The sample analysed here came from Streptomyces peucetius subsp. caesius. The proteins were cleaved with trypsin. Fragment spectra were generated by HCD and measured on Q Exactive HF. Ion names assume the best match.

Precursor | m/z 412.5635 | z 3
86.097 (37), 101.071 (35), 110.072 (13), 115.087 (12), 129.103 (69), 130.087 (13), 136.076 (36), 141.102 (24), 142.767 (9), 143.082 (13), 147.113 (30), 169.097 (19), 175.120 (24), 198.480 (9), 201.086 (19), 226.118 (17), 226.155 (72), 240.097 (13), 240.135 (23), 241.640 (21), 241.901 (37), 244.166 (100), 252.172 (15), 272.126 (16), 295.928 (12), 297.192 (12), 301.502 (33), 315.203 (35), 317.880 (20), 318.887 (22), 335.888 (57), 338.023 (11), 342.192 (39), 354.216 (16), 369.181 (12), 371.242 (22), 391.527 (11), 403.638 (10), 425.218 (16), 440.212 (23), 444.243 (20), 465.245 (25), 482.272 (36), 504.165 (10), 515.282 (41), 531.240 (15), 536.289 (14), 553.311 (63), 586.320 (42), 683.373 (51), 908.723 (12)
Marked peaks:
mz,ion
101.07,immonium Q
115.09,int. AA-CO
129.10,y1-H2O+
130.09,y1-NH3+
143.08,int. AA
147.11,y1+
169.10,b3-NH3++
201.09,int. AE
226.12,int. PQ
226.16,b2+
240.14,int. APA
241.64,b4++
244.17,y2+
272.13,int. AAE
297.19,y3-H2O+
315.20,y3+
342.19,y7++
354.22,b3+
425.22,int. PQQA
440.21,int. PAAEA
444.24,y4+
465.25,b4-NH3+
482.27,b4+
515.28,y5+
553.31,b5+
586.32,y6+
683.37,y7+
Candidate: KPQQAPAAEAPK
Confidence in the match: 99%
Other possibilities: -
PTMs: none
Elemental formula: C54H90N16O17
Theoretical neutral mass: 1234.6670 Da
Matched intensity: 65%
Cleavages seen: 10 of 11
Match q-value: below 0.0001
Source protein: Small ribosomal subunit protein uS3 (rpsC, A0ABY6ID65)
Protein positions: 248-259
Taxon: Streptomyces peucetius